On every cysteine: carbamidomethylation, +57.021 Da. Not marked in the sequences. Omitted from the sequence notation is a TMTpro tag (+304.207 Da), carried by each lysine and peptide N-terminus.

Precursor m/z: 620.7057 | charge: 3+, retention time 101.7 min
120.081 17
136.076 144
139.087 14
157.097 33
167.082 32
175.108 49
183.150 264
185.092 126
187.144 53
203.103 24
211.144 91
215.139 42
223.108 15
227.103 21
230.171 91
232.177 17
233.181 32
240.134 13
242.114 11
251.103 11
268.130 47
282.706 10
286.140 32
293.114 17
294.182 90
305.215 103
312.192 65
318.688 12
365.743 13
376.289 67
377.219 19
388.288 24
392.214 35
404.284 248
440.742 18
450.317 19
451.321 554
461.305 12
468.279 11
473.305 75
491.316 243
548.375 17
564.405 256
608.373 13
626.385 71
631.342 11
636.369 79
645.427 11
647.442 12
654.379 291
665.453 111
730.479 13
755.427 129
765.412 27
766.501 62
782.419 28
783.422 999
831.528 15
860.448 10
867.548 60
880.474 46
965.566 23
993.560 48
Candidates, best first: {"VSYEPITTTLK": 0.99}
PTMs: only the fixed ones
Theoretical neutral mass: 1859.0901 Da
Error: +2.8 ppm
Explained intensity: 88%
Precursor neutral mass: 1859.095 Da
Order not fixed by the main ion series: none
What each peak is: b4 = 783.422; y1 = 451.321; b3 = 654.379; int PI-CO = 183.150; y2 = 564.405; b1 = 404.284; b2 = 491.316; imm(Y) = 136.076; a4 = 755.427; int TT-H2O = 185.092; y3 = 665.453; cleaved tag = 305.215; int PI = 211.144; int PIT-H2O = 294.182; b3-H2O = 636.369; b2-H2O = 473.305; a3 = 626.385; a1 = 376.289; int PIT = 312.192; y4 = 766.501; y5 = 867.548; int IT-CO = 187.144; int TT-CO = 175.108; b6 = 993.560; b5 = 880.474; int IT = 215.139; b4-H2O = 765.412; int TT = 203.103; a6 = 965.566; int EP = 227.103; int YE = 293.114; int SY-CO = 223.108; y3-H2O = 647.442; int SY = 251.103; y2++ = 282.706

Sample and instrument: The biological material was derived from Rattus norvegicus. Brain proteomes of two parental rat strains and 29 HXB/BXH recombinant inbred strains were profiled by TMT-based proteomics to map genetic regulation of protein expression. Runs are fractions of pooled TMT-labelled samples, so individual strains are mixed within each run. Conditions of this sample: material: whole brain. Protein digestion was performed with trypsin. The peptide ions were fragmented by HCD; the mass spectrometer was Orbitrap Fusion.